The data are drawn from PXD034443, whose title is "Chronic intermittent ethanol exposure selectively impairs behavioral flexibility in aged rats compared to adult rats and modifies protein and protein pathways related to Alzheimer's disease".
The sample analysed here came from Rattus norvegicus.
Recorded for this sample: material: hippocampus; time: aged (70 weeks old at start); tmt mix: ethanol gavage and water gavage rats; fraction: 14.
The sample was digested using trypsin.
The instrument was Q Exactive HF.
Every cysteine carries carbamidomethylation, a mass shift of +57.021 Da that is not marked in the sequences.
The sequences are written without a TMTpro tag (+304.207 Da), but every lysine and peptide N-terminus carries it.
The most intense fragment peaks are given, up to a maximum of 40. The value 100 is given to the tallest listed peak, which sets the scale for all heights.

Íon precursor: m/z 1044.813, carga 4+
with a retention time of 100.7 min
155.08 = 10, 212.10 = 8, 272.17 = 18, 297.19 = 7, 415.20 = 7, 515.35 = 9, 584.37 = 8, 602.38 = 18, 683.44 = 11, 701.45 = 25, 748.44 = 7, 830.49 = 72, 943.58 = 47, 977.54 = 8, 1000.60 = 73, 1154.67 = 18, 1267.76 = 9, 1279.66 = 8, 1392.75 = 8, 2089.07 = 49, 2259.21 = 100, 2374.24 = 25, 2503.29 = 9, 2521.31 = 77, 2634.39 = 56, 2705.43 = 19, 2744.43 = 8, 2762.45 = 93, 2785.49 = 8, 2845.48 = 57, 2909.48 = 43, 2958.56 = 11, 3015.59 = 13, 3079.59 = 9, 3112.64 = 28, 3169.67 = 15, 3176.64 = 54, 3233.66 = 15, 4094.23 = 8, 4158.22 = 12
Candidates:
#1 PLSVELGPGIM(ox)GAIFDGIQRPLSDISSQTQSIYIPR [highly likely, 95%]
Modified residues: oxidation on M11; Formula: C180[13C]7H304N46[15N]2O57S; Calculated mass: 4175.2261 Da; Bond coverage: 20 of 35; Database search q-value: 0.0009; Organism: Rattus norvegicus; Precursor neutral mass: 4175.223 Da
Peak annotations: 2259.21 y20; 2762.45 y25; 2521.31 y22; 1000.60 b7; 830.49 b5; 2845.48 y26-CH4SO; 2634.39 y23; 3176.64 y29; 943.58 b6; 2909.48 y26; 3112.64 y29-CH4SO; 2374.24 y21; 701.45 b4; 2705.43 y24; 602.38 b3; 272.17 y2; 1154.67 b9; 3233.66 y30; 3169.67 y30-CH4SO; 3015.59 y28-CH4SO; 2958.56 y27-CH4SO; 683.44 b4-H2O; 155.08 internal GP; 1267.76 b10; 3079.59 y28; 515.35 b2; 2503.29 y22-H2O; 1279.66 y11; 1392.75 y12; 2744.43 y25-H2O; 977.54 y8; 584.37 b3-H2O; 212.10 internal GPG; 748.44 y6; 415.20 internal PGIM(ox)